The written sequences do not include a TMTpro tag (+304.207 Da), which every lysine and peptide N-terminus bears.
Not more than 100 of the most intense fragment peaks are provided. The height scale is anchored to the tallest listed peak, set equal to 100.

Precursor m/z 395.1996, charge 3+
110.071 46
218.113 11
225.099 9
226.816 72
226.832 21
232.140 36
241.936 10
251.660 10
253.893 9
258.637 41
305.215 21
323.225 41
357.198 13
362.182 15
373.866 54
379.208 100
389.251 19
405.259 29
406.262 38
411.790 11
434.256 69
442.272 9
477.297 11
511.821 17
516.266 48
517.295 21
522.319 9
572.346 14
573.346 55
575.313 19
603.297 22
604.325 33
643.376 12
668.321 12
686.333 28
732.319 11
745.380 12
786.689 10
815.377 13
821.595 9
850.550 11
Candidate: EM(+15.99)SHFGR (0.99)
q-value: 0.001 | From protein: Serine protease/subtilase (Bd1283, Q6MNH2) | Residues: 437-443 | Residues the ladder does not order: G6-R7
Identified fragments: 110.071 imm(H), 225.099 int SH, 232.140 y2, 258.637 y4++, 305.215 whole tag, 362.182 y3-NH3, 373.866 parent-CH4SO+++, 379.208 y3, 406.262 a1, 434.256 b1, 516.266 y4, 517.295 b2-CH4SO, 603.297 y5, 604.325 b3-CH4SO, 668.321 b3, 686.333 y6-CH4SO, 732.319 y6-H2O

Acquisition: Sample species: Bdellovibrio bacteriovorus HD100. The sample: strain: HD100 and K-12 MG1655; material: cell pellet; genotype: wild type; medium: Ca/HEPES buffer. Digestion enzyme: trypsin. Instrument = Orbitrap Fusion Lumos.